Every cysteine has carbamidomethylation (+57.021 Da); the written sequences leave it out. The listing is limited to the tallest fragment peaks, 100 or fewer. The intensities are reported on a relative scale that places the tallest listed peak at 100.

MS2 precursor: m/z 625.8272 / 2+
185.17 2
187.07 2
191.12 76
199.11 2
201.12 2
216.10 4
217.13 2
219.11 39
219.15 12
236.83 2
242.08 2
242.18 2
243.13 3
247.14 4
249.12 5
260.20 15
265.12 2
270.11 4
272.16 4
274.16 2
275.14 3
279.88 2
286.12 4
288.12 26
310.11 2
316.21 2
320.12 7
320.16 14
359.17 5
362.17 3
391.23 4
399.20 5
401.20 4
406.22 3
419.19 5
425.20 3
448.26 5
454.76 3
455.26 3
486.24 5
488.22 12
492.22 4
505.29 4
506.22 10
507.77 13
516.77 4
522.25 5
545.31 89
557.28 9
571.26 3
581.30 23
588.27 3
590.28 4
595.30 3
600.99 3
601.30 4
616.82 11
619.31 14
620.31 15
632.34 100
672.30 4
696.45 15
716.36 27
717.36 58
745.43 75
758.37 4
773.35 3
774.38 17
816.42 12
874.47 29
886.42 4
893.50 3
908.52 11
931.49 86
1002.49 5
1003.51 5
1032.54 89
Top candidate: AFTGEISPGMIK
Match confidence: very strong
Modifications: none
Elemental formula: C56H91N13O17S
Calculated monoisotopic mass: 1249.6377 Da
Precursor error: +1.7 ppm
Cleavages seen: 9 of 11
Observed mass: 1249.640 Da
Residues the ladder does not order: A1-F2, I11-K12
Peaks accounted for: internal-GE at 187.07, a2 at 191.12, internal-IS at 201.12, b2 at 219.11, y2-H2O at 242.18, internal-FT at 249.12, y2 at 260.20, internal-TGE-H2O at 270.11, internal-PGM at 286.12, internal-TGE at 288.12, b3 at 320.16, y3 at 391.23, internal-PGMI at 399.20, internal-TGEI at 401.20, y4 at 448.26, b5-H2O at 488.22, b5 at 506.22, y10-H2O 2+ at 507.77, y10 2+ at 516.77, y5 at 545.31, y11-H2O 2+ at 581.30, prec-H2O 2+ at 616.82, b6 at 619.31, y6 at 632.34, y7 at 745.43, y8 at 874.47, y9 at 931.49, y10 at 1032.54

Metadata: Species sampled: Homo sapiens. Experimental condition: run type: fraction series; material: cell lysate tryptic digest; method: 2D SCX-RP UHPLC-MS/MS, long gradients; fraction: SCX 20 mM salt step. The technique used to fragment the peptides was HCD.